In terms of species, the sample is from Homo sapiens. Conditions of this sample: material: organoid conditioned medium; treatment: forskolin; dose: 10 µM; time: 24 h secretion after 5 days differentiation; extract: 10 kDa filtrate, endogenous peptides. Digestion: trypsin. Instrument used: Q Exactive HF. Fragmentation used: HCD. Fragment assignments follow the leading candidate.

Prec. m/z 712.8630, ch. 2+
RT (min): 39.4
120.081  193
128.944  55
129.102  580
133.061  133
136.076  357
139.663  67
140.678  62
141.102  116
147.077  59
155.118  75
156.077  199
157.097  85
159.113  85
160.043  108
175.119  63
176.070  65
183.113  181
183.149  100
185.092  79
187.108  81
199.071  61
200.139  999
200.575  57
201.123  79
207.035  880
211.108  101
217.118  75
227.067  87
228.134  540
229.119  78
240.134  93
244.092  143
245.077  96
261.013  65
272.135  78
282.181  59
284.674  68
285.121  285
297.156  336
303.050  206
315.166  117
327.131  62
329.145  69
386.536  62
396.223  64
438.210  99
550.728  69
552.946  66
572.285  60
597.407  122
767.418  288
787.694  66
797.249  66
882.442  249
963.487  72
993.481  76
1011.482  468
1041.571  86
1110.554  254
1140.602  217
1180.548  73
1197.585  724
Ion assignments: 285.121 is y2 | 767.418 is y7 | 882.442 is y8 | 1011.482 is y9 | 1110.554 is y10 | 1197.585 is y11 | 228.134 is b2 | 315.166 is b3 | 1140.602 is b11 | 993.481 is y9-H2O | 211.108 is b2-NH3 | 297.156 is b3-H2O | 396.223 is b4-H2O | 200.139 is a2 | 159.113 is internal SV-CO | 183.113 is internal LS-H2O | 187.108 is internal SV | 201.123 is internal LS | 227.067 is internal ED-H2O | 229.119 is internal VE | 245.077 is internal ED
Suggested sequence: NLSVEDAARLAHE (prob. 0.99)
PTMs: none
Elemental formula: C59H97N19O22
Monoisotopic mass: 1423.7056 Da
Backbone bonds with an ion: 6 of 12
From protein: Catalase (CAT, P00432)
Organism: Bos taurus
Observed mass: 1423.711 Da
Peptide ends: one end was not made by the enzyme
Residues the ladder does not order: N1-L2, A7-A11, H12-E13